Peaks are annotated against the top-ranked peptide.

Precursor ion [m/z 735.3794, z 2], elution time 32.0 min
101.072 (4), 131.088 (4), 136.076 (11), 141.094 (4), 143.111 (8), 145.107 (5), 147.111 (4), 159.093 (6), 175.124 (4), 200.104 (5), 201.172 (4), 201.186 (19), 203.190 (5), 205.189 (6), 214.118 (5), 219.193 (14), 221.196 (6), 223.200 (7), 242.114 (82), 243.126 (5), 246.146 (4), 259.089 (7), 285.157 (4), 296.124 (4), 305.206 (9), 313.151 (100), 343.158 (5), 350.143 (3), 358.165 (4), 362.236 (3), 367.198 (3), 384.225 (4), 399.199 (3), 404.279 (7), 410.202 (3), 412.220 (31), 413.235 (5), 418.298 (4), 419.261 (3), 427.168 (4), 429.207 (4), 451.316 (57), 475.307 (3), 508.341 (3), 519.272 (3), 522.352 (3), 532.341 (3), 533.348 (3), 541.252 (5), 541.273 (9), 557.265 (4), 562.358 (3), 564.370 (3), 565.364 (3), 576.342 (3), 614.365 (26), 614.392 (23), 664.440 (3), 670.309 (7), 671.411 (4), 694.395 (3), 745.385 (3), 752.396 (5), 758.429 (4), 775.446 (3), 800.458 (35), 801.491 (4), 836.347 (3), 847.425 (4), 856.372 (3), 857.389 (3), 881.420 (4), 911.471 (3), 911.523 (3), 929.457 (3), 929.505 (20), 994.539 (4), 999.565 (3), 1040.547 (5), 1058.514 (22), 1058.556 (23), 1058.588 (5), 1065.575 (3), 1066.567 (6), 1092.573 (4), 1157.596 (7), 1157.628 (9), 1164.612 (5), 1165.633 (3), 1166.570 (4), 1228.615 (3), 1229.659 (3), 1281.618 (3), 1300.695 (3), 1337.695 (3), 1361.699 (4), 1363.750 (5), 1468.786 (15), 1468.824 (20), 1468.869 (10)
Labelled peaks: y1+ 451.316, y2+ 614.392, y3+ 800.458, y4+ 929.505, y5+ 1058.556, y6+ 1157.628, b2+ 242.114, b3+ 313.151, b4+ 412.220, b5+ 541.252, b6+ 670.309, b7+ 856.372, y5-H2O+ 1040.547, b3-NH3+ 296.124, a2+ 214.118, a3+ 285.157, a4+ 384.225, int(QA) 200.104, imm. Q 101.072, imm. Y 136.076, imm. W 159.093
Top candidate: [Acetyl]-AQAVEEWYK[iTRAQ8plex]
ID confidence: 0.99
Error: -4.3 ppm
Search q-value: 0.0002
Taxon: Arachis hypogaea
Neutral mass: 1468.744 Da

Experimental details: The sample is from Arachis hypogaea. Sample details: run type: fraction series; material: shell; extract: high-pH reversed-phase peptide fraction; itraq channels: mixed treatment conditions. The protease used was trypsin. Acquired on TripleTOF 5600.